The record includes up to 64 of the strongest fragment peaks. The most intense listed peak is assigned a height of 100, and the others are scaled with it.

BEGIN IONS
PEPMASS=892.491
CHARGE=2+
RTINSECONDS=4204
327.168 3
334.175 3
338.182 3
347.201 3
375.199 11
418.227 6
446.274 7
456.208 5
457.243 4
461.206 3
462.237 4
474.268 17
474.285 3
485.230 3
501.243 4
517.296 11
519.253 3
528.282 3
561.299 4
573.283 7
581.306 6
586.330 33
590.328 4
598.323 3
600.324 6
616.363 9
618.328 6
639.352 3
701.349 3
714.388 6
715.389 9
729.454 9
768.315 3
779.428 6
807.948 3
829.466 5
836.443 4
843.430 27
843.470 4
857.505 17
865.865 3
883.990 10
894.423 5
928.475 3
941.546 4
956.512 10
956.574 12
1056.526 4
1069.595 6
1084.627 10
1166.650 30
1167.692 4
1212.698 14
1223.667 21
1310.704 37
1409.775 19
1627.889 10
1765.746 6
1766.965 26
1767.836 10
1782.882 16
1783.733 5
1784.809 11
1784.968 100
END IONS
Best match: GVAFVSGPLIEQPGAVSR, 99%
Modified residues: none
Calculated mass: 1782.9628 Da
Intensity explained: 43%
Backbone bonds with an ion: 10 of 17
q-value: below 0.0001
Precursor neutral mass: 1782.967 Da
Residues the ladder does not order: G1-V2, A3-F4, P13-R18
Interpreted peaks: 334.175 [FVS internal] | 375.199 [b4] | 446.274 [a5] | 474.268 [b5] | 561.299 [b6] | 586.330 [y6] | 590.328 [a7] | 600.324 [b7-18] | 618.328 [b7] | 714.388 [y7] | 715.389 [b8] | 843.430 [y8] | 883.990 [parent-17^2] | 941.546 [b10] | 956.512 [y9] | 1069.595 [y10] | 1166.650 [y11] | 1223.667 [y12] | 1310.704 [y13] | 1409.775 [y14] | 1627.889 [y16]
Looks chimeric with: LGSSEVQQVQLVVDGVK, 2+, precursor 892.99. Ions: 418.227 [y4] | 517.296 [y5] | 573.283 [b6] | 616.363 [y6] | 701.349 [b7] | 729.454 [y7] | 857.505 [y8] | 928.475 [b9] | 956.574 [y9] | 1056.526 [b10] | 1084.627 [y10] | 1212.698 [y11]

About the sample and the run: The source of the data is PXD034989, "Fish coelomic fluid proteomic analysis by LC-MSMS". The sample was digested using trypsin. Which instrument? timsTOF Pro.